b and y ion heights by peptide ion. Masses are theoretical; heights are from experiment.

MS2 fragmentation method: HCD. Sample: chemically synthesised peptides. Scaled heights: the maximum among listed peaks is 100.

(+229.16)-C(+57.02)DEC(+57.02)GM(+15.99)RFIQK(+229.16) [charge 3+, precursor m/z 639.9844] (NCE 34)
<pre>
[252.671, 5] <y2++>
[309.213, 6] <y3++>
[376.276, 64] <y1+>
[390.201, 18] <b1+>
[460.798, 25] <y5++>
[504.334, 85] <y2+>
[505.228, 100] <b2+>
[577.733, 14] <b7++>
[617.418, 41] <y3+>
[642.841, 18] <y8++>
[707.363, 28] <y9++>
[764.487, 31] <y4+>
[764.876, 5] <y10++>
[771.839, 3] <b10++>
[794.301, 13] <b4+>
[851.323, 14] <b5+>
</pre>

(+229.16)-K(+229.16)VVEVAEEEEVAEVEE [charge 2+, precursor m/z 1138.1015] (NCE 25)
<pre>
[277.103, 3] <y2+>
[376.171, 3] <y3+>
[505.214, 2] <y4+>
[576.251, 3] <y5+>
[587.428, 1] <b1+>
[671.903, 3] <b8++>
[675.320, 2] <y6+>
[686.497, 1] <b2+>
[736.424, 7] <b9++>
[785.565, 2] <b3+>
[800.945, 37] <b10++>
[850.480, 60] <b11++>
[885.998, 47] <b12++>
[914.608, 2] <b4+>
[950.519, 100] <b13++>
[1000.054, 48] <b14++>
[1013.676, 3] <b5+>
[1064.575, 30] <b15++>
[1084.713, 2] <b6+>
[1213.756, 2] <b7+>
[1342.798, 1] <b8+>
[1471.841, 1] <b9+>
[1699.952, 1] <b11+>
</pre>

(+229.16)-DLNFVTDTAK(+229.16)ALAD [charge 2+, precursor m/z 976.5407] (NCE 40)
<pre>
[345.197, 100] <b1+>
[458.281, 27] <b2+>
[572.324, 74] <b3+>
[719.393, 55] <b4+>
[746.461, 16] <y5+>
[782.443, 36] <b10++>
[817.498, 18] <y6+>
[817.961, 17] <b11++>
[818.461, 41] <b5+>
[918.546, 16] <y7+>
[919.509, 15] <b6+>
[1034.536, 37] <b7+>
[1134.620, 11] <y9+>
[1135.583, 12] <b8+>
[1206.620, 7] <b9+>
[1233.689, 6] <y10+>
</pre>

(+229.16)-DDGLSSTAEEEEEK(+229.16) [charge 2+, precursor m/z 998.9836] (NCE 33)
<pre>
[345.197, 37] <b1+>
[376.276, 56] <y1+>
[460.224, 100] <b2+>
[505.318, 34] <y2+>
[517.246, 22] <b3+>
[630.330, 31] <b4+>
[634.361, 26] <y3+>
[717.362, 20] <b5+>
[763.404, 18] <y4+>
[804.394, 11] <b6+>
[892.446, 18] <y5+>
[905.441, 10] <b7+>
[976.478, 15] <b8+>
[1021.489, 12] <y6+>
[1092.526, 14] <y7+>
[1105.521, 14] <b9+>
[1193.573, 10] <y8+>
[1234.564, 11] <b10+>
[1280.605, 10] <y9+>
[1363.606, 7] <b11+>
[1367.638, 15] <y10+>
[1480.722, 2] <y11+>
[1492.649, 5] <b12+>
[1537.743, 13] <y12+>
[1621.691, 5] <b13+>
[1652.770, 3] <y13+>
</pre>

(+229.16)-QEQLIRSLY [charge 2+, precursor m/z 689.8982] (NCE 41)
<pre>
[182.081, 9] <y1+>
[295.165, 3] <y2+>
[358.229, 27] <b1+>
[487.271, 33] <b2+>
[499.303, 18] <b6++>
[538.298, 10] <y4+>
[542.819, 7] <b7++>
[615.330, 100] <b3+>
[651.382, 6] <y5+>
[728.414, 78] <b4+>
[764.466, 8] <y6+>
[841.498, 23] <b5+>
[892.525, 21] <y7+>
[1021.568, 16] <y8+>
</pre>

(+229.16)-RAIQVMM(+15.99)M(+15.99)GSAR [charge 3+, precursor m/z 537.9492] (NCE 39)
<pre>
[175.119, 93] <y1+>
[193.639, 27] <b1++>
[229.158, 12] <b2++>
[246.156, 15] <y2+>
[269.126, 4] <y5++>
[285.700, 16] <b3++>
[333.188, 6] <y3+>
[349.729, 100] <b4++>
[386.271, 12] <b1+>
[390.210, 48] <y4+>
[399.263, 48] <b5++>
[457.308, 9] <b2+>
[464.784, 40] <b6++>
[538.301, 50] <b7++>
[570.393, 27] <b3+>
[698.451, 39] <b4+>
[797.519, 19] <b5+>
[928.560, 7] <b6+>
</pre>

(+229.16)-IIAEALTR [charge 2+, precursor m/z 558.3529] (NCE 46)
<pre>
[175.119, 83] <y1+>
[276.167, 11] <y2+>
[343.254, 64] <b1+>
[389.251, 6] <y3+>
[456.338, 44] <b2+>
[460.288, 37] <y4+>
[527.375, 50] <b3+>
[589.330, 6] <y5+>
[656.418, 100] <b4+>
[660.367, 14] <y6+>
[727.455, 45] <b5+>
[773.452, 23] <y7+>
[840.539, 3] <b6+>
</pre>

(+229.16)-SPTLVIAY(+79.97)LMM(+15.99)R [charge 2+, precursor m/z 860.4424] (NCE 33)
<pre>
[175.119, 27] <y1+>
[317.202, 100] <b1+>
[322.154, 5] <y2+>
[453.195, 2] <y3+>
[515.303, 9] <b3+>
[566.279, 2] <y4+>
[628.387, 23] <b4+>
[702.345, 2] <y11++>
[727.455, 39] <b5+>
[809.309, 3] <y5+>
[840.539, 24] <b6+>
[880.346, 8] <y6+>
[911.576, 10] <b7+>
[993.430, 9] <y7+>
[1092.498, 5] <y8+>
[1154.606, 7] <b8+>
[1267.690, 4] <b9+>
[1398.731, 4] <b10+>
[1403.683, 8] <y11+>
</pre>

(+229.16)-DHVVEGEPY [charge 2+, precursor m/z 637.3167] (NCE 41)
<pre>
[182.081, 7] <y1+>
[279.134, 89] <y2+>
[340.700, 4] <b4++>
[345.197, 34] <b1+>
[405.221, 3] <b5++>
[433.732, 3] <b6++>
[482.256, 100] <b2+>
[581.324, 58] <b3+>
[680.393, 17] <b4+>
[809.435, 12] <b5+>
[866.457, 11] <b6+>
[995.500, 4] <b7+>
</pre>